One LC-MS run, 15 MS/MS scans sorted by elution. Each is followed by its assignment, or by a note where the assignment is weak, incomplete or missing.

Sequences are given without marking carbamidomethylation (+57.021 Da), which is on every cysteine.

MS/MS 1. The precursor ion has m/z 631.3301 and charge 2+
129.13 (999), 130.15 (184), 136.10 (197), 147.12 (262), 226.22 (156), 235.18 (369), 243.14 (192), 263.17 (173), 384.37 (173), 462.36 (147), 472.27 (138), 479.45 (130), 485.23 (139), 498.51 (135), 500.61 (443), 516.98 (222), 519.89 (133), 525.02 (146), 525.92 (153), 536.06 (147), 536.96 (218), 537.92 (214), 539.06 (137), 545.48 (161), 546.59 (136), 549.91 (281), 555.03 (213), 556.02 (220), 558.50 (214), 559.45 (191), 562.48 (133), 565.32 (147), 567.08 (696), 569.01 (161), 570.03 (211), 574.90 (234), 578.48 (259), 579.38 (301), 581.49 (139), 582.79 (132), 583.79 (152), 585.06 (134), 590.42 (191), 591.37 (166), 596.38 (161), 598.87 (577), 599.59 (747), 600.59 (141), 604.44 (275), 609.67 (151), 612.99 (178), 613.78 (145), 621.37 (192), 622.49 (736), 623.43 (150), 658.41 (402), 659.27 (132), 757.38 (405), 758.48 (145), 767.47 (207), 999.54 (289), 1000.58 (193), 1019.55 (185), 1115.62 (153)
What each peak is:
| m/z | ion |
|---|---|
| 129.13 | y1-H2O+ |
| 147.12 | y1+ |
| 235.18 | a2+ |
| 263.17 | b2+ |
| 500.61 | y9++ |
| 604.44 | b5+ |
| 622.49 | p-H2O++ |
| 658.41 | y6+ |
| 659.27 | y6+ 13C |
| 757.38 | y7+ |
| 758.48 | y7+ 13C |
| 999.54 | y9+ |
| 1000.58 | y9+ 13C |
| 1115.62 | b10+ |
Possible identities:
* YVNKVSSEAHK (prob. 65%)

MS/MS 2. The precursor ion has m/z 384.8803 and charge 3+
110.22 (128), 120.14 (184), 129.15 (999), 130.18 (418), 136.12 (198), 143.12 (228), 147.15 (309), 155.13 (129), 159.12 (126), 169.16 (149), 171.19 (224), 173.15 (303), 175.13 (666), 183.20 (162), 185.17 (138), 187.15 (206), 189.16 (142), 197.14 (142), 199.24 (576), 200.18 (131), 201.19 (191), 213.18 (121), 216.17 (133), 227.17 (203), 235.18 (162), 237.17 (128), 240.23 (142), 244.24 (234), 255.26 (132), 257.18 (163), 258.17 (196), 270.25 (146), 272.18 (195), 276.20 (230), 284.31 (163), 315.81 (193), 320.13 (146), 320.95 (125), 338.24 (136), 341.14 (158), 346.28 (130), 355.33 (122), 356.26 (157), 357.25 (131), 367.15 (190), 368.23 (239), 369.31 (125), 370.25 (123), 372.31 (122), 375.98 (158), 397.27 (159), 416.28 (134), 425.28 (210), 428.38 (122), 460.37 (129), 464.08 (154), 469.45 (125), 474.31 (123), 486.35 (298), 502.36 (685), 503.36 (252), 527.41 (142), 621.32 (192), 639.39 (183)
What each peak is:
| m/z | ion |
|---|---|
| 110.22 | imm. H |
| 129.15 | y1-H2O+ |
| 147.15 | y1+ |
| 199.24 | a2+ |
| 227.17 | b2+ |
| 276.20 | y2+ |
| 502.36 | y4+ |
| 503.36 | y4+ 13C |
| 639.39 | y5+ |
Possible identities:
* LLSTVHPEEK (prob. 80%)

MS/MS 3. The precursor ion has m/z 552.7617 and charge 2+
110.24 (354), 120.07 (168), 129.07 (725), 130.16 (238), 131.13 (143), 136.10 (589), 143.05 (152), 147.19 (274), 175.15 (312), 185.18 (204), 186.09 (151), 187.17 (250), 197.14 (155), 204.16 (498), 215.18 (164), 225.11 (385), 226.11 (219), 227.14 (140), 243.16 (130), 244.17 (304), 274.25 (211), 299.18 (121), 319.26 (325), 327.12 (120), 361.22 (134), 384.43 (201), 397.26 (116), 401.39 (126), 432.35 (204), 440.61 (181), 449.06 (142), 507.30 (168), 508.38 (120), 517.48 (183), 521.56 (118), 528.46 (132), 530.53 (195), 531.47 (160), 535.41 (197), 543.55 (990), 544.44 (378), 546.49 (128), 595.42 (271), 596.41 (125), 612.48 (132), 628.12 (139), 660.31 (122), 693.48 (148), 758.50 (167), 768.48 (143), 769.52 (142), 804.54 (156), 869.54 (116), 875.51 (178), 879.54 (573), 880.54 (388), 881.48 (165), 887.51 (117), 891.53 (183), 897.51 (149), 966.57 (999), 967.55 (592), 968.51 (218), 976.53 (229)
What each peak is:
| m/z | ion |
|---|---|
| 175.15 | y1+ |
| 244.17 | b2+ |
| 543.55 | p-H2O++ |
| 976.53 | y8+ |
Possible identities:
* KDDEEEALR (prob. 25%)
* KEDEQQEAK (prob. 5%)
The evidence is split between these peptides.

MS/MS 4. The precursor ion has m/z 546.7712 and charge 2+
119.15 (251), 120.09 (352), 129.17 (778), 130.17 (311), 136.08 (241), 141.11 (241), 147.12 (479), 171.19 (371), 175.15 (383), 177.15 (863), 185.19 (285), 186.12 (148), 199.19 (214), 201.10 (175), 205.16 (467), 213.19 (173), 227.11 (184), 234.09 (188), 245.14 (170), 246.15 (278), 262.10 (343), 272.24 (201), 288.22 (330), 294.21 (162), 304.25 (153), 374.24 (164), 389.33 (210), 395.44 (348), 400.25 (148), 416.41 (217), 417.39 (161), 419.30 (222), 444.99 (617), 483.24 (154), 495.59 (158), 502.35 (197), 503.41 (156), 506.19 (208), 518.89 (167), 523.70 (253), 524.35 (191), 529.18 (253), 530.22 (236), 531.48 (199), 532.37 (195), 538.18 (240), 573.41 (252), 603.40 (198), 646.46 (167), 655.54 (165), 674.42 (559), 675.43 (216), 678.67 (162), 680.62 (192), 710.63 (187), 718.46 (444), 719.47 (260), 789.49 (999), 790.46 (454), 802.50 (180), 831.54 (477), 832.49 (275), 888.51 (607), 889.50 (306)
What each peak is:
| m/z | ion |
|---|---|
| 129.17 | y1-H2O+ |
| 147.12 | y1+ |
| 234.09 | a2+ |
| 262.10 | b2+ |
| 416.41 | y9++ |
| 419.30 | y5+ |
| 532.37 | y6+ |
| 603.40 | y7+ |
| 674.42 | b6+ |
| 675.43 | b6+ 13C |
| 718.46 | y8+ |
| 719.47 | y8+ 13C |
| 802.50 | b8+ |
| 831.54 | y9+ |
| 832.49 | y9+ 13C |
Possible identities:
* TCIDALGASGK (prob. 95%)

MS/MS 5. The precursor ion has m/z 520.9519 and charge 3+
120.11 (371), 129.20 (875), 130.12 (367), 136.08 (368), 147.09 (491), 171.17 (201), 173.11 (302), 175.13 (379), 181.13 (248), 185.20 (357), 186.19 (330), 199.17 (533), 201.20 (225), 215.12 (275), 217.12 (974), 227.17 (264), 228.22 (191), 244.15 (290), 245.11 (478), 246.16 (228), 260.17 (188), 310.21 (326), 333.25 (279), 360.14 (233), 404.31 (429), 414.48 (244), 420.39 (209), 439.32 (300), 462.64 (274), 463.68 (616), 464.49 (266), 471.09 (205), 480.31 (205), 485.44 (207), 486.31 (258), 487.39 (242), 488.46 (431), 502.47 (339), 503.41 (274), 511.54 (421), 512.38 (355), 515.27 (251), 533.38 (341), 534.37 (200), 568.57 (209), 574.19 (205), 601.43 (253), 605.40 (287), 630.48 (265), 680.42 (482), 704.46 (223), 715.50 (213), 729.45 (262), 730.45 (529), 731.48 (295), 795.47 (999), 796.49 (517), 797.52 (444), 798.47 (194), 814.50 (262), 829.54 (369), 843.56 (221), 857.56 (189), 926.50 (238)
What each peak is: none made
Possible identities: unknown

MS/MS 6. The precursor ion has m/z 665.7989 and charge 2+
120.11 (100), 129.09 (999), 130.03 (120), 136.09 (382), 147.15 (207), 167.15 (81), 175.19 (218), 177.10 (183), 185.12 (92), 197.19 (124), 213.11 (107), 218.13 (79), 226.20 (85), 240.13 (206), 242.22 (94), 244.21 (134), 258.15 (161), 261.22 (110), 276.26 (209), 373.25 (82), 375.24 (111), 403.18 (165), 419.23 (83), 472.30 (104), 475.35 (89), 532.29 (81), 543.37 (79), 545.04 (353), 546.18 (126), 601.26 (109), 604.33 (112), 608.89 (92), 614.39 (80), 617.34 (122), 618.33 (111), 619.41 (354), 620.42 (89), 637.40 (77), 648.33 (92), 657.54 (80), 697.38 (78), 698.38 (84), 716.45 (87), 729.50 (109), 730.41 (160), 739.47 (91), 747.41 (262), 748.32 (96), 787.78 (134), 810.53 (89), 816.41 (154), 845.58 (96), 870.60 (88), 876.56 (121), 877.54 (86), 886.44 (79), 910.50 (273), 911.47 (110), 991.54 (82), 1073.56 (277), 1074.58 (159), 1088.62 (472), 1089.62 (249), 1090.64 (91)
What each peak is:
| m/z | ion |
|---|---|
| 136.09 | imm. Y |
| 175.19 | y1+ |
| 240.13 | b2-H2O+ |
| 258.15 | b2+ |
| 403.18 | b3-H2O+ |
| 419.23 | y3+ |
| 532.29 | y4+ |
| 601.26 | y9++ or y5-H2O+ |
| 619.41 | y5+ |
| 620.42 | y5+ 13C |
| 730.41 | y6-NH3+ |
| 747.41 | y6+ |
| 748.32 | y6+ 13C |
| 910.50 | y7+ |
| 911.47 | y7+ 13C |
| 1073.56 | y8+ |
| 1074.58 | y8+ 13C |
Possible identities:
* EQYYQSIEDR (prob. 99%)

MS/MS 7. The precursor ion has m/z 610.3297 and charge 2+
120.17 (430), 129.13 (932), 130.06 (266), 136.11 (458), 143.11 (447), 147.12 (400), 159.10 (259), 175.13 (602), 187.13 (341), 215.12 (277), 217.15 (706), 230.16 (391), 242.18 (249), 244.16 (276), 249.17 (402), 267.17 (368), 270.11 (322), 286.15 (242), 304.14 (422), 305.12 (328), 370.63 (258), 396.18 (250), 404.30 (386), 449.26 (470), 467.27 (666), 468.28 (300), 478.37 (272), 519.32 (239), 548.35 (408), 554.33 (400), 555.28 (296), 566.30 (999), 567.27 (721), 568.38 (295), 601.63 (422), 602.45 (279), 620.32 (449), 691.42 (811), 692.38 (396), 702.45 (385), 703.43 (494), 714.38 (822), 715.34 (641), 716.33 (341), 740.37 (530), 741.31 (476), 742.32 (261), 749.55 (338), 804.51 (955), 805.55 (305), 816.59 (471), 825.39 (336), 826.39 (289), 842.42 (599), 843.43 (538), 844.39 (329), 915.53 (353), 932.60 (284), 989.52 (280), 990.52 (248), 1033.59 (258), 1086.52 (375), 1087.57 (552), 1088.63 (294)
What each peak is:
| m/z | ion |
|---|---|
| 129.13 | y1-H2O+ |
| 147.12 | y1+ |
| 159.10 | a2+ |
| 187.13 | b2+ |
| 270.11 | b3-H2O+ |
| 404.30 | y4+ |
| 519.32 | y5+ |
| 601.63 | p-H2O++ |
| 620.32 | y6+ |
| 691.42 | y7+ |
| 692.38 | y7+ 13C |
| 804.51 | y8+ |
| 805.55 | y8+ 13C |
| 816.59 | b8+ |
| 932.60 | y9+ |
| 1033.59 | y10+ |
Possible identities:
* VSTQLATDLGSK (prob. 99%)

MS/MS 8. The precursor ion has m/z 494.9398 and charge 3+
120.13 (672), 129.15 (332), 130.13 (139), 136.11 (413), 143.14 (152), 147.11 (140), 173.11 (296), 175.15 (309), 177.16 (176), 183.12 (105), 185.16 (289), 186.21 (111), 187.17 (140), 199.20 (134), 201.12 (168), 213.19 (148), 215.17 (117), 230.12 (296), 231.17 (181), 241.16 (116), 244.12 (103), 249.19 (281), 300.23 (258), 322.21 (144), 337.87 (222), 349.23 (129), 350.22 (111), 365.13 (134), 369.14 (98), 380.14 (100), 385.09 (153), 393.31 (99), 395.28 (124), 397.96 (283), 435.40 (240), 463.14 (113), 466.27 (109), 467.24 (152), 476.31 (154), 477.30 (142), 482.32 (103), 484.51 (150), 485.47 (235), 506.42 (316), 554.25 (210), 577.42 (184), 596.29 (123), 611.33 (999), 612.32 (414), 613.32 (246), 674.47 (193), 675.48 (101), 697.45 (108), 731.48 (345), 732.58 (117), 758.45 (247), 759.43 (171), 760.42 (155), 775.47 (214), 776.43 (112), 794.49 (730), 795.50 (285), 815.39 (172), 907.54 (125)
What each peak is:
| m/z | ion |
|---|---|
| 136.11 | imm. Y |
| 175.15 | y1+ |
| 249.19 | a2+ |
| 349.23 | y6++ |
| 369.14 | y3+ |
| 397.96 | y7++ |
| 463.14 | b4+ |
| 482.32 | y4+ |
| 596.29 | y5+ |
| 697.45 | y6+ |
| 794.49 | y7+ |
| 795.50 | y7+ 13C |
| 907.54 | y8+ |
Possible identities:
* IYGEIIPTNLHGR (prob. 99%)

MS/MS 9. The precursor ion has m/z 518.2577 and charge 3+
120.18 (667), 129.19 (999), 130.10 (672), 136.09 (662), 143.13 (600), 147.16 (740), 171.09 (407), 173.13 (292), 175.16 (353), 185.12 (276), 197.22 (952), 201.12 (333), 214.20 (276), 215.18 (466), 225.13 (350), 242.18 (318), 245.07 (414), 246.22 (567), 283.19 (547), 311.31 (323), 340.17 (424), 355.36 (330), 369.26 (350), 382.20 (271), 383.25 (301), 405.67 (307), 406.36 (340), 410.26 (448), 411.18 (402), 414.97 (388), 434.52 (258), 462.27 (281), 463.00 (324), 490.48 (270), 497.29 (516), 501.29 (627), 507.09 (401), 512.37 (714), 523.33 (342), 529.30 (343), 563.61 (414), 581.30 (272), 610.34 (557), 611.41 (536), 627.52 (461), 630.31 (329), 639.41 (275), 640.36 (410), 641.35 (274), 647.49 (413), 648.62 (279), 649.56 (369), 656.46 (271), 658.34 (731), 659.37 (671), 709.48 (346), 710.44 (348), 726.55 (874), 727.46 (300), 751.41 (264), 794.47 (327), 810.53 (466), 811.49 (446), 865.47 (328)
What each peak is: none made
Possible identities: none found

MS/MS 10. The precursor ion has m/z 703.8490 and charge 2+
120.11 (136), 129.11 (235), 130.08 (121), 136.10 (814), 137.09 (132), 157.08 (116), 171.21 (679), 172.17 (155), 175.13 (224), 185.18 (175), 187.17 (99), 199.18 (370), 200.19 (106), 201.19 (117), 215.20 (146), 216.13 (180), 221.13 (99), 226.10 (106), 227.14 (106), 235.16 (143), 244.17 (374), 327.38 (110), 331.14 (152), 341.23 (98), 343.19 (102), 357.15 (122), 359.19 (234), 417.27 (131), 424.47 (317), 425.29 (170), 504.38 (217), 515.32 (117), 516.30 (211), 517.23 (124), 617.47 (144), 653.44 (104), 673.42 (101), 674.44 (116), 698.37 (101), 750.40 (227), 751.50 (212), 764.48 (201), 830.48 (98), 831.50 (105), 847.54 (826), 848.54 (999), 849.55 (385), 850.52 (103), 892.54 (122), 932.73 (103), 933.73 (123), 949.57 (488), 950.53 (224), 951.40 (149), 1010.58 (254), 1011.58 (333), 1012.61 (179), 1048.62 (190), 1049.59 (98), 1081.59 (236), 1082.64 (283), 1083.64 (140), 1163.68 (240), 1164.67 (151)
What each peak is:
| m/z | ion |
|---|---|
| 120.11 | imm. F |
| 157.08 | y1-H2O+ |
| 175.13 | y1+ |
| 216.13 | a2+ |
| 226.10 | b2-H2O+ |
| 227.14 | b2-NH3+ |
| 244.17 | b2+ |
| 331.14 | a3+ |
| 341.23 | b3-H2O+ |
| 359.19 | b3+ |
| 515.32 | b5+ |
| 516.30 | y4+ |
| 617.47 | y5+ |
| 764.48 | y6+ |
| 892.54 | y7+ |
| 949.57 | y8+ |
| 950.53 | y8+ 13C |
| 1048.62 | y9+ |
| 1049.59 | y9+ 13C |
| 1163.68 | y10+ |
| 1164.67 | y10+ 13C |
Possible identities:
* NEDVGQFTELVR (prob. 99%)

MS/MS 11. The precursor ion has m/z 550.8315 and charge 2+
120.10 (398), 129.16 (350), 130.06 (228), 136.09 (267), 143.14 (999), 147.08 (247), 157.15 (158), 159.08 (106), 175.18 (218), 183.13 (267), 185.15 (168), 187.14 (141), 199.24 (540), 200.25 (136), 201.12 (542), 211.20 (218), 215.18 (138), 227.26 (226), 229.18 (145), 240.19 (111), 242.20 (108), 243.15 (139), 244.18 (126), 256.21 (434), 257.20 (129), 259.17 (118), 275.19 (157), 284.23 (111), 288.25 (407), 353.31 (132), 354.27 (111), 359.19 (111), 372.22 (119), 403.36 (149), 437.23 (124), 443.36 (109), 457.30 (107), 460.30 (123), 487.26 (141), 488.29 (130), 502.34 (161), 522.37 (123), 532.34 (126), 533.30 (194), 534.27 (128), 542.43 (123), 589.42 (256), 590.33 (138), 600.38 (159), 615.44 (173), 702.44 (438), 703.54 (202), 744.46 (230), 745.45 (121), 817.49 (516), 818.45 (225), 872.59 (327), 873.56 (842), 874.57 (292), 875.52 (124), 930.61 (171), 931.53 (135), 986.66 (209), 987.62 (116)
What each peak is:
| m/z | ion |
|---|---|
| 129.16 | y1-H2O+ |
| 147.08 | y1+ |
| 201.12 | a2+ |
| 211.20 | b2-H2O+ |
| 229.18 | b2+ |
| 359.19 | y3+ |
| 589.42 | y5+ |
| 702.44 | y6+ |
| 703.54 | y6+ 13C |
| 872.59 | y8+ |
Possible identities:
* EVGLLTELVK (prob. 90%)

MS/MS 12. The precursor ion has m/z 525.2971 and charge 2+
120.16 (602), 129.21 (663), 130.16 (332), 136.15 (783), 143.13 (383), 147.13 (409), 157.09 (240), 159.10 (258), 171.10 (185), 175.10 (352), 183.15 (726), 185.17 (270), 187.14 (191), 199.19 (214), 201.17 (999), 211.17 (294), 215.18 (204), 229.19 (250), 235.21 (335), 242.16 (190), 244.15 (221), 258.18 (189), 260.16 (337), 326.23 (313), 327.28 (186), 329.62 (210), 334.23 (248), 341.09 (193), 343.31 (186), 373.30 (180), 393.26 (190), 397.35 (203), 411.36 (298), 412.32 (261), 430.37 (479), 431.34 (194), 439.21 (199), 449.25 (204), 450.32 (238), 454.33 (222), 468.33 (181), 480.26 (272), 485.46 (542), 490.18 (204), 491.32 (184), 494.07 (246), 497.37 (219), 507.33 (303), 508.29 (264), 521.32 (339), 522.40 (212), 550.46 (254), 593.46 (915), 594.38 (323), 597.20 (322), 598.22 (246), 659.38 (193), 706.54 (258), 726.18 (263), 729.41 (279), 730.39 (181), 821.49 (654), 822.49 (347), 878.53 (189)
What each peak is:
| m/z | ion |
|---|---|
| 129.21 | y1-H2O+ |
| 136.15 | imm. Y |
| 147.13 | y1+ |
| 201.17 | a2+ |
| 211.17 | b2-H2O+ |
| 229.19 | b2+ |
| 242.16 | y2-H2O+ |
| 260.16 | y2+ |
| 326.23 | b3-H2O+ |
| 373.30 | y3+ |
| 411.36 | y7++ |
| 430.37 | y4+ |
| 431.34 | y4+ 13C |
| 439.21 | b4-H2O+ |
| 593.46 | y5+ |
| 594.38 | y5+ 13C |
| 659.38 | b6-H2O+ |
| 706.54 | y6+ |
| 821.49 | y7+ |
| 822.49 | y7+ 13C |
Possible identities:
* EVDIYGLLK (prob. 99%)

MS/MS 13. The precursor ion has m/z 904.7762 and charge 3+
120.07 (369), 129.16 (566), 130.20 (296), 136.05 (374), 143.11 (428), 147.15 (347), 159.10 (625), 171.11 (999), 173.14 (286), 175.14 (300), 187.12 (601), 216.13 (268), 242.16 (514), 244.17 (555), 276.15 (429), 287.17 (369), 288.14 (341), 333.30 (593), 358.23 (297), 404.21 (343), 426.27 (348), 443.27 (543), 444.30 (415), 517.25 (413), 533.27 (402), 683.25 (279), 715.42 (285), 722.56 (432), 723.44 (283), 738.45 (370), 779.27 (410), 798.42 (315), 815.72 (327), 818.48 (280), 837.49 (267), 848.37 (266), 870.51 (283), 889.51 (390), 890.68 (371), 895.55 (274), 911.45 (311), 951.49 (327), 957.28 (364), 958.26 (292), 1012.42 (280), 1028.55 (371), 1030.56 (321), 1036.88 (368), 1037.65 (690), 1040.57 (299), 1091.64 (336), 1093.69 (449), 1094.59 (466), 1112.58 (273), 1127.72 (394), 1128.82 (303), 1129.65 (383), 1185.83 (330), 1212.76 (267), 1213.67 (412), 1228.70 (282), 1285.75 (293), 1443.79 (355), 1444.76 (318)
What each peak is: none made
Possible identities: unassigned

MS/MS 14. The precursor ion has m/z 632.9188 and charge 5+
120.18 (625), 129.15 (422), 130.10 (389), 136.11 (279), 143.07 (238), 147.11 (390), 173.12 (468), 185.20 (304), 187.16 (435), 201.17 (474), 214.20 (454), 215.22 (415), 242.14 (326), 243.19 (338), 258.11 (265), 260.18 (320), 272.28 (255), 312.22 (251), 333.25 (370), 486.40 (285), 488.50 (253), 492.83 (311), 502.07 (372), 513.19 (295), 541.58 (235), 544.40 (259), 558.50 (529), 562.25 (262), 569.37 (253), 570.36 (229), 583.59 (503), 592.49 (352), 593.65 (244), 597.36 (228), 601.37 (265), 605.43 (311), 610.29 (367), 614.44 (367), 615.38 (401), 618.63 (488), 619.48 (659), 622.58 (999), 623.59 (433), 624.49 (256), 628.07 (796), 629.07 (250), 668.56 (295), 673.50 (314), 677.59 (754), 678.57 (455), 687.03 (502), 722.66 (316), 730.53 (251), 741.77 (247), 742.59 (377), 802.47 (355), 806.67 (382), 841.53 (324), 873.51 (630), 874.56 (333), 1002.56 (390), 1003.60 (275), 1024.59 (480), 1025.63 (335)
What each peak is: none made
Possible identities: none found

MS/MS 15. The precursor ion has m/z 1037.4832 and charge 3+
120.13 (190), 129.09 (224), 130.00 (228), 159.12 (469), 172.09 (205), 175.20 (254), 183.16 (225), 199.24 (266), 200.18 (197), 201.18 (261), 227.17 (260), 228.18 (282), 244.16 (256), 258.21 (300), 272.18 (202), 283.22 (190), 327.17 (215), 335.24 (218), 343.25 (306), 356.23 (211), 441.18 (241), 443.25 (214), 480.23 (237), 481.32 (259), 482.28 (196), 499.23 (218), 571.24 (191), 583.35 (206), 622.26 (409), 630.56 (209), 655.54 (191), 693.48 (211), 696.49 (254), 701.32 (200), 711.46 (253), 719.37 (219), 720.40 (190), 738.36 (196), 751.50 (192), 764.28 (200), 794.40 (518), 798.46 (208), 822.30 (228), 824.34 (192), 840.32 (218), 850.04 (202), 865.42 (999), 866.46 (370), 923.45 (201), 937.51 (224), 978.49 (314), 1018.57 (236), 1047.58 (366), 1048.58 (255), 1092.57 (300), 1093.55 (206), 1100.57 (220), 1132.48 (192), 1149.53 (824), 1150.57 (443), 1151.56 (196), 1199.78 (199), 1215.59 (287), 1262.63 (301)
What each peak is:
| m/z | ion |
|---|---|
| 159.12 | imm. W |
| 175.20 | y1+ |
| 199.24 | a2+ |
| 227.17 | b2+ |
| 335.24 | y2+ |
| 356.23 | b3+ |
| 443.25 | b4+ |
| 622.26 | y5+ |
| 719.37 | y6-H2O+ |
| 794.40 | y7+ |
| 822.30 | b7+ |
| 865.42 | y8+ |
| 866.46 | y8+ 13C |
| 937.51 | b8+ |
| 978.49 | y9+ |
| 1018.57 | b9-H2O+ |
| 1092.57 | y10+ |
| 1093.55 | y10+ 13C |
| 1132.48 | y11-NH3+ |
| 1149.53 | y11+ |
| 1150.57 | y11+ 13C |
| 1262.63 | y12+ |
Possible identities:
* LLESTYDDVQEQAVWALGNIAGDSAECR (prob. 99%)

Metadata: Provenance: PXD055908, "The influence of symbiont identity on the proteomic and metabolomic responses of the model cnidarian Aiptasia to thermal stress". Source species: Exaiptasia diaphana. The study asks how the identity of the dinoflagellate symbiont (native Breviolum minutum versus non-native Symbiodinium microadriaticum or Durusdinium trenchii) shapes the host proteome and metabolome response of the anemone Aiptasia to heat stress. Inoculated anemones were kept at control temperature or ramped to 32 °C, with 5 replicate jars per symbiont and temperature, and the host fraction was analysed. Conditions of this sample: material: host tissue fraction (symbionts removed). The digesting enzyme was trypsin. MS/MS on Orbitrap Fusion Lumos, fragmentation by HCD. Low-resolution MS/MS; allow 0.5 m/z on fragment masses.